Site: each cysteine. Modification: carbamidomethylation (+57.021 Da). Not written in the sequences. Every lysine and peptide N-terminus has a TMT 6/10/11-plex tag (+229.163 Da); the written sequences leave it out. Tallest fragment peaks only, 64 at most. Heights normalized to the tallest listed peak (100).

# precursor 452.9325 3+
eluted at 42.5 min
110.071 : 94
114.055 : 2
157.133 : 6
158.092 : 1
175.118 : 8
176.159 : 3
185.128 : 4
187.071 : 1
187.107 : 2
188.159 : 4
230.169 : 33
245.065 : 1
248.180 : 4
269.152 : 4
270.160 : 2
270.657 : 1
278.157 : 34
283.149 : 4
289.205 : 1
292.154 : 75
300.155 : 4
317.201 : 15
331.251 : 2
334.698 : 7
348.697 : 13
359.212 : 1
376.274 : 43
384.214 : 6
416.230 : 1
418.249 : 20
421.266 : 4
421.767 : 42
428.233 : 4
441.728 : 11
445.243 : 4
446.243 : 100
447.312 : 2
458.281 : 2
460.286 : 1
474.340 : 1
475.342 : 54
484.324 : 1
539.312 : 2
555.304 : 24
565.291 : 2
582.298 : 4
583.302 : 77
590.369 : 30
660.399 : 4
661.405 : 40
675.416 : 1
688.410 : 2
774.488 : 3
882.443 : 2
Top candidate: SEHLADVK (99%)
Mods: only the fixed ones | Formula: C54[13C]8H103N13[15N]2O18 | Share of listed intensity explained: 82% | Cleavages seen: 7 of 7 | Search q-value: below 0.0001 | Residues the ladder does not order: none
Labelled peaks: 446.243 b2 | 110.071 imm(H) | 583.302 b3 | 292.154 b3^2 | 475.342 y2 | 376.274 y1 | 661.405 y4 | 230.169 intact tag | 590.369 y3 | 555.304 a3 | 418.249 a2 | 317.201 b1 | 348.697 b4^2 | 441.728 b6^2 | 384.214 b5^2 | 157.133 internal-LA-28 | 300.155 internal-LAD | 283.149 b3-18^2 | 428.233 b2-18 | 185.128 internal-LA | 774.488 y5 | 565.291 b3-18 | 882.443 b6 | 187.071 internal-AD | 289.205 a1

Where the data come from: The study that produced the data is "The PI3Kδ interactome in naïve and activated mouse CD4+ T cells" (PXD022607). Sampled organism(s): Mus musculus. Sample details: material: CD4+ T cell blasts; extract: streptavidin affinity purification; mixed: p110δ-AviTag vs control pull-down, unstimulated vs TCR-stimulated. The digesting enzyme was trypsin. Acquisition: HCD on Q Exactive Plus.